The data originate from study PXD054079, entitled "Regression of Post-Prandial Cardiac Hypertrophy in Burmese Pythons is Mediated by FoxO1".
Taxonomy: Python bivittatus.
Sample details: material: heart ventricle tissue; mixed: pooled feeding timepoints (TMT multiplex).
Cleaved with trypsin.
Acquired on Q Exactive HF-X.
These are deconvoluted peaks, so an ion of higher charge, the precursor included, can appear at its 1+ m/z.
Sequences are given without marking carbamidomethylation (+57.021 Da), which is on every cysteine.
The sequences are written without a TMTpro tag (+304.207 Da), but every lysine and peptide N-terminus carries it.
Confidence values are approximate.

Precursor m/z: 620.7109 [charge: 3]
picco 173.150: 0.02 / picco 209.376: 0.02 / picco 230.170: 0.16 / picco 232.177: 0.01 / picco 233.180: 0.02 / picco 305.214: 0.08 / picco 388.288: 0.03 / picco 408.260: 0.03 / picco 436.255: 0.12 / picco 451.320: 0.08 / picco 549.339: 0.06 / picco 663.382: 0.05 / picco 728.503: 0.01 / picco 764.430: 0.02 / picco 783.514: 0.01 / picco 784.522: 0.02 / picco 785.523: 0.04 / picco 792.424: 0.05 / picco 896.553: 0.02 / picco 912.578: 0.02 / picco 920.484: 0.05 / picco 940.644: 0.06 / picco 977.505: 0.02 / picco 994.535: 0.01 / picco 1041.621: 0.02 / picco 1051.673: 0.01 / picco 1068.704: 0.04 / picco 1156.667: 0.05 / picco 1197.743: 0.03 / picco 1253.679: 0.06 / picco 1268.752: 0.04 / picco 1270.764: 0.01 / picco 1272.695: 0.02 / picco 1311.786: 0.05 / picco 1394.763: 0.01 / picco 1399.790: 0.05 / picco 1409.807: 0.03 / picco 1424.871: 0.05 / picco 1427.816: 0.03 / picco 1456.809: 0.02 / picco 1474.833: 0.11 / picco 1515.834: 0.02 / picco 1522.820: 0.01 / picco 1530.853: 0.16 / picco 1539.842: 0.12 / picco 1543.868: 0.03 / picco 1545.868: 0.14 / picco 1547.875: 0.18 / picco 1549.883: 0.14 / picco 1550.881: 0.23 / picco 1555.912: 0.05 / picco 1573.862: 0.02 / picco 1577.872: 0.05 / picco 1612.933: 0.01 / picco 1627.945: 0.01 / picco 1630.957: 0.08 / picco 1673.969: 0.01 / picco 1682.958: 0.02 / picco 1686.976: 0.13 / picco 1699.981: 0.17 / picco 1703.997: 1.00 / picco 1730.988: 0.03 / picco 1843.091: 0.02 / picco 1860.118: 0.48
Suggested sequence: MLNEQGKK [90%]
Modifications: only the fixed ones
Molecular formula: C63[13C]21H145N15[15N]6O22S
Monoisotopic mass: 1859.1120 Da
Error: -0.6 ppm
Explained intensity: 27%
Protein match: NAD(P) transhydrogenase, mitochondrial (LOC103052898, A0A9F2NHG5)
Neutral mass: 1859.111 Da
Residues whose order the peaks leave open: none
Peak identities: 451.32 is y1+ +K, 940.64 is y3+ +GK, 1068.70 is y4+ +Q, 1197.74 is y5+ +E, 1311.79 is y6+ +N, 1424.87 is y7+ +L, 436.26 is b1+ +M, 549.34 is b2+ +L, 663.38 is b3+ +N, 792.42 is b4+ +E, 920.48 is b5+ +Q, 977.51 is b6+ +G, 1409.81 is b7+ +K, 1051.67 is y4-NH3+, 408.26 is a1+, 764.43 is a4+, 1860.12 is parent+, 305.21 is intact tag